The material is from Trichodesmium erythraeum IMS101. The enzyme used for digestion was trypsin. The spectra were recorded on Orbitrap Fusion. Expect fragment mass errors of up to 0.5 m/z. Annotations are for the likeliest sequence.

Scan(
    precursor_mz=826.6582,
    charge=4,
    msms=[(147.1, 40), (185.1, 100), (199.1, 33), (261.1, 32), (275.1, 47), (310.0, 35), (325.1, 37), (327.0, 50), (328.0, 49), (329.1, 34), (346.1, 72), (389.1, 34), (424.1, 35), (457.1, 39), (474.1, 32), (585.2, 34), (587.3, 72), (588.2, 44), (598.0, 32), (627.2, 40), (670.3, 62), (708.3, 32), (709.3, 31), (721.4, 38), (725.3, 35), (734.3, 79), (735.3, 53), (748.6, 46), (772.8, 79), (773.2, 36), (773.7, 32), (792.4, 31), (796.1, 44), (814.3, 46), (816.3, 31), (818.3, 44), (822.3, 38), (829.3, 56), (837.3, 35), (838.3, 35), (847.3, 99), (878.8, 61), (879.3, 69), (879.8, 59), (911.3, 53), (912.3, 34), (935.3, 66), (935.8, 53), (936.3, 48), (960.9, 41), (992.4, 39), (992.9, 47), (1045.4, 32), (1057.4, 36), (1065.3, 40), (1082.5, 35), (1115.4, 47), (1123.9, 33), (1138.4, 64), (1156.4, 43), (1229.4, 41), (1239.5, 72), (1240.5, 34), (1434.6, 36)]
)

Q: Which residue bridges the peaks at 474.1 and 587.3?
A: Subtraction gives 113.2, which matches the residue mass of leucine or isoleucine (L/I) (113.1).

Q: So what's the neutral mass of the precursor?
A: That works out to 3302.604 Da: (m/z − 1.00728) × 4.

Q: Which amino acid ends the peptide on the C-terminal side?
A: K = lysine.

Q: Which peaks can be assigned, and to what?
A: y1 = 147.1, a2 = 185.1, y2 = 275.1, b3 = 327.0, y3 = 346.1, y4 = 474.1, y5 = 587.3, y6 = 734.3, b14^2+ = 814.3, precursor-H2O^4+ = 822.3, y7 = 847.3, b15^2+ = 879.3, b16^2+ = 935.3, b17^2+ = 992.4, y18^2+ = 1082.5, y19^2+ = 1138.4, y12 = 1434.6

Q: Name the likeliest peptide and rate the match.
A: IVNLC(cam)HSM(ox)GLSVYHEIIEDTELM(ox)LQAQK (near certain, 99%)

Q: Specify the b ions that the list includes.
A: b3, b14, b15, b16 and b17.